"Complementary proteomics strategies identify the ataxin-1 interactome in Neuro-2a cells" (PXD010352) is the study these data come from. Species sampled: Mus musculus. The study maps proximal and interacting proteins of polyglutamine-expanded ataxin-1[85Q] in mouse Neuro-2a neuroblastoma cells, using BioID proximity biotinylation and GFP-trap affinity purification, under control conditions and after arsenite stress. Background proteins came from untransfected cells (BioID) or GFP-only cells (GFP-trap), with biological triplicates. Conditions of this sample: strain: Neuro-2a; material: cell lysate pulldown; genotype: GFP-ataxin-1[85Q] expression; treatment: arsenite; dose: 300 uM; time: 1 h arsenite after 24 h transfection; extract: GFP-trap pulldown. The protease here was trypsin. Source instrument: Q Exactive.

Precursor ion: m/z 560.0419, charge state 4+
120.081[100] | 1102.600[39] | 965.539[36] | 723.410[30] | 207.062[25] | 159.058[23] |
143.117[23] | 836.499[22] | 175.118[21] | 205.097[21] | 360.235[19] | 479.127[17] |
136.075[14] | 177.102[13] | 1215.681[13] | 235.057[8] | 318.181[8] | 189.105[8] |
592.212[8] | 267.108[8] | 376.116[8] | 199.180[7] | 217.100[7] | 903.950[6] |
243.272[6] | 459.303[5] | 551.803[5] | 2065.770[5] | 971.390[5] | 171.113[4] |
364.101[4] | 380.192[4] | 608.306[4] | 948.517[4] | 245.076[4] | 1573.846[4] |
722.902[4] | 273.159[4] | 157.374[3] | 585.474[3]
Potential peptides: {"FGIICMEDLIHEIYTVGKR": "99%"}
Mods: none
Mass error: +0.0 ppm
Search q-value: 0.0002
Taxon: Mus musculus
Measured neutral mass: 2236.138 Da
Assignments: immonium F 120.081, immonium Y 136.075, internal GI-CO 143.117, internal GI 171.113, y1 175.118, a2 177.102, internal IC-CO 189.105, b2 205.097, internal CM-CO 207.062, internal IC 217.100, internal CM 235.057, internal ED 245.076, internal HE 267.108, b3 318.181, y3 360.235, internal CME 364.101, internal MED 376.116, internal IHE 380.192, y4 459.303, internal CMED 479.127, y9^2+ 551.803, y6 723.410, y7 836.499, y15^2+ 903.950, y8-NH3 948.517, y8 965.539, y9 1102.600, y10 1215.681